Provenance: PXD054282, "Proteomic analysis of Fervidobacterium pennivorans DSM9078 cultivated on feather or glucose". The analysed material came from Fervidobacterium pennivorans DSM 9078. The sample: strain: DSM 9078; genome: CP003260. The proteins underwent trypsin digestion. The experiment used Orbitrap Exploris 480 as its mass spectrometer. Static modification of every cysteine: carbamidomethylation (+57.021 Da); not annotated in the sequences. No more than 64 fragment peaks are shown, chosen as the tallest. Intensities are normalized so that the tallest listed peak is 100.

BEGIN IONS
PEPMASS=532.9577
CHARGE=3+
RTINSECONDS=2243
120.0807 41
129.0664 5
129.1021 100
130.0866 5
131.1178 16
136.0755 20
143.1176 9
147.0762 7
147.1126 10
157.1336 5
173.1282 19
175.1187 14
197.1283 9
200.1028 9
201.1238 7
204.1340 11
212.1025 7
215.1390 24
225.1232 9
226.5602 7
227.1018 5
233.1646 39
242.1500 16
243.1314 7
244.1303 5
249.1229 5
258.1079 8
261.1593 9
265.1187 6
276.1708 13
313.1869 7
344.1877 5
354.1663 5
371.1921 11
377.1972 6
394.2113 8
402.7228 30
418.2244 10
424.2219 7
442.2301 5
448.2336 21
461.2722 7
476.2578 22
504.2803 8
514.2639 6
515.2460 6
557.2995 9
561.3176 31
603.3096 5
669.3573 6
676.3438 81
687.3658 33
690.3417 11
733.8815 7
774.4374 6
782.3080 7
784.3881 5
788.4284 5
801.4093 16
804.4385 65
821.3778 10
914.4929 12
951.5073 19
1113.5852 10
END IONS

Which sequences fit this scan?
{"IQEIAQLNPEKEGK": "high, 99%"}

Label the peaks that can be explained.
147.1126: y1 +K
204.1340: y2 +G
461.2722: y4 +KE
687.3658: y6 +PE
344.1877: y6++
801.4093: y7 +N
914.4929: y8 +L
1113.5852: y10 +AQ
557.2995: y10++
242.1500: b2 +IQ
371.1921: b3 +E
129.1021: y1-H2O
130.0866: y1-NH3
669.3573: y6-H2O
784.3881: y7-NH3
733.8815: y13-NH3++
225.1232: b2-NH3
354.1663: b3-NH3

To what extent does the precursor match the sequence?
The computed m/z is 532.9579; the error is therefore -0.4 ppm.